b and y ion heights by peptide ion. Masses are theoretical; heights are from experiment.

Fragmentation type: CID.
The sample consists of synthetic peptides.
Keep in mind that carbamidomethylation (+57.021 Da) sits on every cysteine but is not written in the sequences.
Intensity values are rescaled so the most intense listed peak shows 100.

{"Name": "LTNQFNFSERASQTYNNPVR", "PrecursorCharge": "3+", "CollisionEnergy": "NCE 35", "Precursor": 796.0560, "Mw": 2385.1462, "mz": [243.145, 274.187, 300.167, 329.182, 371.240, 432.222, 457.241, 485.283, 496.251, 539.767, 575.286, 599.326, 604.309, 619.302, 653.337, 654.820, 698.336, 717.858, 761.374, 762.365, 762.389, 812.889, 834.908, 863.437, 865.420, 894.421, 951.442, 952.452, 991.496, 1008.464, 1056.990, 1078.528, 1081.495, 1106.525, 1137.038, 1149.565, 1237.596, 1305.666, 1395.665, 1434.708, 1523.724], "rel_int": [7, 2, 4, 5, 15, 6, 14, 15, 6, 11, 8, 48, 20, 12, 27, 21, 100, 14, 70, 54, 54, 8, 18, 35, 16, 10, 20, 10, 23, 25, 7, 20, 27, 9, 9, 6, 7, 1, 5, 1, 1], "assignment": ["y4²⁺", "y2", "y5²⁺", "b3", "y3", "y7²⁺", "b4", "y4", "y8²⁺", "y9²⁺", "y10²⁺", "y5", "b5", "b10²⁺", "y11²⁺", "b11²⁺", "b12²⁺", "y12²⁺", "y13²⁺", "b13²⁺", "y6", "b14²⁺", "y14²⁺", "y7", "b7", "b15²⁺", "b16²⁺", "b8", "y8", "b17²⁺", "b18²⁺", "y9", "b9", "b19²⁺", "y19²⁺", "y10", "b10", "y11", "b12", "y12", "b13"]}

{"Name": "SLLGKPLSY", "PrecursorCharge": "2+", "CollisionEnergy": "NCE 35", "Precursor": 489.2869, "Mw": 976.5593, "mz": [182.081, 201.123, 250.166, 269.113, 304.176, 314.207, 332.687, 355.234, 371.229, 382.197, 389.229, 398.750, 445.771, 479.250, 499.324, 596.377, 607.345, 664.366, 709.461, 777.451, 796.493, 890.535], "rel_int": [10, 41, 1, 14, 1, 19, 1, 1, 2, 1, 36, 2, 2, 7, 4, 1, 4, 68, 8, 100, 15, 1], "assignment": ["y1", "b2", "b5²⁺", "y2", "y5²⁺", "b3", "y6²⁺", "b7²⁺", "b4", "y3", "y7²⁺", "b8²⁺", "y8²⁺", "y4", "b5", "b6", "y5", "y6", "b7", "y7", "b8", "y8"]}

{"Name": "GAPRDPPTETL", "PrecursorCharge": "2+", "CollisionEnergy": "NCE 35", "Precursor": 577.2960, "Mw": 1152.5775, "mz": [226.119, 233.150, 346.180, 362.192, 382.220, 396.704, 461.225, 463.240, 497.247, 511.749, 513.267, 548.785, 560.293, 594.299, 657.345, 691.352, 772.372, 792.400, 921.442, 928.473, 1022.490, 1025.526], "rel_int": [1, 16, 1, 2, 7, 3, 10, 1, 48, 79, 100, 1, 5, 5, 37, 1, 5, 8, 34, 1, 2, 4], "assignment": ["b3", "y2", "b7²⁺", "y3", "b4", "b8²⁺", "b9²⁺", "y4", "b5", "b10²⁺", "y9²⁺", "y10²⁺", "y5", "b6", "y6", "b7", "y7", "b8", "b9", "y8", "b10", "y9"]}

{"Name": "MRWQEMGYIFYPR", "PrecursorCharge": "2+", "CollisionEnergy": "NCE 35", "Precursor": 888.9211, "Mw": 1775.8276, "mz": [272.172, 288.149, 431.689, 435.235, 458.240, 460.199, 474.228, 541.731, 582.303, 598.273, 602.287, 652.311, 671.807, 695.388, 731.329, 745.350, 753.339, 801.865, 823.401, 858.451, 862.370, 915.472, 919.391, 1046.513, 1082.455, 1175.555, 1195.539, 1303.614, 1342.607, 1489.693, 1505.670, 1602.723, 1645.794], "rel_int": [6, 9, 3, 13, 6, 3, 5, 10, 16, 3, 10, 7, 5, 26, 49, 7, 24, 7, 21, 50, 19, 45, 6, 100, 21, 48, 35, 37, 43, 73, 50, 8, 1], "assignment": ["y2", "b2", "b6²⁺", "y3", "y7²⁺", "b7²⁺", "b3", "b8²⁺", "y4", "b9²⁺", "b4", "y10²⁺", "b10²⁺", "y5", "b5", "y11²⁺", "b11²⁺", "b12²⁺", "y12²⁺", "y6", "b6", "y7", "b7", "y8", "b8", "y9", "b9", "y10", "b10", "y11", "b11", "b12", "y12"]}

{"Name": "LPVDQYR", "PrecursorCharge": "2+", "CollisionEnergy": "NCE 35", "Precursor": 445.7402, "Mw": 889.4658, "mz": [175.119, 211.144, 291.138, 310.213, 338.182, 425.239, 466.241, 553.298, 581.268, 680.336, 716.361, 777.389], "rel_int": [3, 25, 1, 8, 7, 11, 24, 3, 79, 100, 2, 44], "assignment": ["y1", "b2", "y4²⁺", "b3", "y2", "b4", "y3", "b5", "y4", "y5", "b6", "y6"]}

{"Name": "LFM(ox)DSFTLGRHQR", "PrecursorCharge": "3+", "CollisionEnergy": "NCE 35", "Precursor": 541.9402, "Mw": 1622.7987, "mz": [152.092, 175.119, 220.622, 261.160, 298.672, 303.178, 327.183, 383.725, 408.195, 434.249, 440.236, 507.783, 523.222, 551.299, 596.338, 608.813, 610.254, 653.359, 661.322, 682.330, 725.351, 755.865, 757.323, 766.443, 858.370, 867.491, 1028.476], "rel_int": [1, 2, 1, 6, 2, 2, 2, 2, 4, 3, 2, 3, 26, 10, 1, 17, 2, 1, 1, 100, 2, 20, 1, 1, 1, 1, 1], "assignment": ["y2²⁺", "y1", "y3²⁺", "b2", "y4²⁺", "y2", "y5²⁺", "y6²⁺", "b3", "y7²⁺", "y3", "y8²⁺", "b4", "y9²⁺", "y4", "y10²⁺", "b5", "y5", "b11²⁺", "y11²⁺", "b12²⁺", "y12²⁺", "b6", "y6", "b7", "y7", "b9"]}

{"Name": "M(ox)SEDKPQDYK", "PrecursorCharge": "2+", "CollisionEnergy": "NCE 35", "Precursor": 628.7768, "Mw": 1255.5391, "mz": [235.075, 310.176, 364.117, 389.708, 425.203, 447.222, 474.192, 479.144, 511.743, 553.262, 555.259, 555.724, 607.239, 650.314, 704.292, 778.409, 832.351, 893.436, 947.378, 1022.479, 1109.511, 1110.441], "rel_int": [5, 62, 5, 1, 4, 1, 2, 20, 1, 1, 3, 3, 7, 31, 1, 27, 3, 12, 100, 6, 1, 11], "assignment": ["b2", "y2", "b3", "y6²⁺", "y3", "y7²⁺", "b8²⁺", "b4", "y8²⁺", "y4", "y9²⁺", "b9²⁺", "b5", "y5", "b6", "y6", "b7", "y7", "b8", "y8", "y9", "b9"]}

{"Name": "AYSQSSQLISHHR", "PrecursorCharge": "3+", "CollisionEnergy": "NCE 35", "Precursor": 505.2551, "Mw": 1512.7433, "mz": [156.593, 175.119, 225.122, 235.108, 268.638, 312.178, 322.140, 325.180, 381.722, 445.751, 449.237, 450.198, 489.267, 532.783, 536.269, 537.230, 596.813, 601.794, 624.262, 640.329, 649.353, 670.323, 721.860, 752.321, 762.437, 865.405, 890.495, 977.528, 978.489, 1064.560, 1065.521, 1202.580], "rel_int": [1, 1, 1, 7, 1, 1, 1, 1, 1, 1, 1, 1, 4, 10, 1, 1, 5, 1, 1, 100, 1, 1, 3, 1, 1, 1, 1, 1, 1, 1, 1, 1], "assignment": ["y2²⁺", "y1", "y3²⁺", "b2", "y4²⁺", "y2", "b3", "y5²⁺", "y6²⁺", "y7²⁺", "y3", "b4", "y8²⁺", "y9²⁺", "y4", "b5", "y10²⁺", "b11²⁺", "b6", "y11²⁺", "y5", "b12²⁺", "y12²⁺", "b7", "y6", "b8", "y7", "y8", "b9", "y9", "b10", "b11"]}